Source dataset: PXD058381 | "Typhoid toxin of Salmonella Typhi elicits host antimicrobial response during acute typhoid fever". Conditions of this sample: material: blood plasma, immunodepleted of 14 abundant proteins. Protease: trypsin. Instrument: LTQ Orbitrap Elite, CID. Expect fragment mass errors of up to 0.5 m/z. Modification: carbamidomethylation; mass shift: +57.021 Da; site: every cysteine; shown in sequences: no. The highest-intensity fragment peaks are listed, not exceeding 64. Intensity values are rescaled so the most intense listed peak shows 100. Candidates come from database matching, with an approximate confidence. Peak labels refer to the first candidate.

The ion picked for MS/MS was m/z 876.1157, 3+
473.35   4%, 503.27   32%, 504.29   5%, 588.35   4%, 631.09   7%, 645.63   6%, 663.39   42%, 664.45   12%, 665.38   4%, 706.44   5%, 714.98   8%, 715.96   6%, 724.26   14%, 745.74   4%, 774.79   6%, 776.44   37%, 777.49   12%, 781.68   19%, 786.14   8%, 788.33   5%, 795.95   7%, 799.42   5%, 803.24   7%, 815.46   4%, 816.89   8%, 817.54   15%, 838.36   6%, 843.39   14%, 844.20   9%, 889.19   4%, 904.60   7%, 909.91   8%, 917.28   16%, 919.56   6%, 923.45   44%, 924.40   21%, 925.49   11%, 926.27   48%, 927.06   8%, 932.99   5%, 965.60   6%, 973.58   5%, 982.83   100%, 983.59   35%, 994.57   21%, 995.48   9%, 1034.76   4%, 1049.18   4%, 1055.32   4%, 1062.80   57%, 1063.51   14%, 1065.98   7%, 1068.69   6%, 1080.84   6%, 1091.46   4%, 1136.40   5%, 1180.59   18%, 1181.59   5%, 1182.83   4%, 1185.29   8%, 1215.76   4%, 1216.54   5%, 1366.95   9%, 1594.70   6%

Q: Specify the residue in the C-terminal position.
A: That is arginine (R).

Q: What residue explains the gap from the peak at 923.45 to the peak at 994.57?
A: Taking the difference yields 71.12, in agreement with alanine (A), residue mass 71.04.

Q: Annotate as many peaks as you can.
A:
ion	m/z
y5	503.27
y6 +C	663.39
y7 +I	776.44
y8 +F	923.45
y9 +A	994.57
y11 +DA	1180.59
y15	1594.70
y23^2+	1185.29
b9	919.56
b12^2+ +ILD	631.09
b14^2+ +SV	724.26
b15^2+ +D	781.68
b16^2+ +A	816.89
b18^2+ +AF	926.27
b19^2+ +I	982.83
b20^2+ +C	1062.80
b14-H2O^2+	714.98
b18-H2O^2+	917.28
b19-H2O^2+	973.58
y5 isotope	504.29
y6 isotope	664.45
y7 isotope	777.49
y8 isotope	924.40
y9 isotope	995.48
y11 isotope	1181.59

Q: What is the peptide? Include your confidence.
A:
* KEVGTPHGIILDSVDAAFICPGSSR | 99%

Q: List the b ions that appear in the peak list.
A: b9, b12, b14, b15, b16, b18, b19 and b20.

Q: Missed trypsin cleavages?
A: 1: after K1.